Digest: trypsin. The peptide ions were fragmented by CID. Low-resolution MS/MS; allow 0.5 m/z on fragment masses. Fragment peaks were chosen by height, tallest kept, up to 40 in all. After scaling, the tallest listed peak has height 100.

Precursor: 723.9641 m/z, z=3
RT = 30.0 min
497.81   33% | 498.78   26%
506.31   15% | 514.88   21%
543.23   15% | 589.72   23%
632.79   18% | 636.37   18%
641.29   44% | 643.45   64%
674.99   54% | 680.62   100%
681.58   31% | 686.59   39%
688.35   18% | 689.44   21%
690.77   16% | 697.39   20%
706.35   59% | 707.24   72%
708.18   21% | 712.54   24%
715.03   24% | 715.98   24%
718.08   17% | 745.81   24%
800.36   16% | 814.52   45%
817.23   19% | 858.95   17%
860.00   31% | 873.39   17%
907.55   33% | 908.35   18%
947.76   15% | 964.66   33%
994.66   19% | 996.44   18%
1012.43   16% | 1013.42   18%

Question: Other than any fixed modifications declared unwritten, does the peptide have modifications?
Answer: Yes - acetylation on the N-terminus.

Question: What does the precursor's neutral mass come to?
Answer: 2168.870 Da, which is the difference m/z − 1.00728 multiplied by 3.

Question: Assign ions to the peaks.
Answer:
m/z 497.81: y14³⁺
m/z 514.88: b10²⁺ or y8²⁺
m/z 543.23: b5 or b11²⁺
m/z 636.37: b13²⁺
m/z 641.29: y5
m/z 643.45: y18³⁺
m/z 686.59: y19³⁺
m/z 745.81: y14²⁺
m/z 814.52: y15²⁺
m/z 873.39: b9-H2O or b17-H2O²⁺
m/z 907.55: y17²⁺
m/z 947.76: b18²⁺
m/z 964.66: y18²⁺
m/z 1012.43: b19²⁺

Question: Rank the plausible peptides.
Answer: [+42.0106]-AENGEHGGPHGGEEESFMEK
Confidence: 99%

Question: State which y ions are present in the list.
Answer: y5, y14, y15, y17, y18 and y19.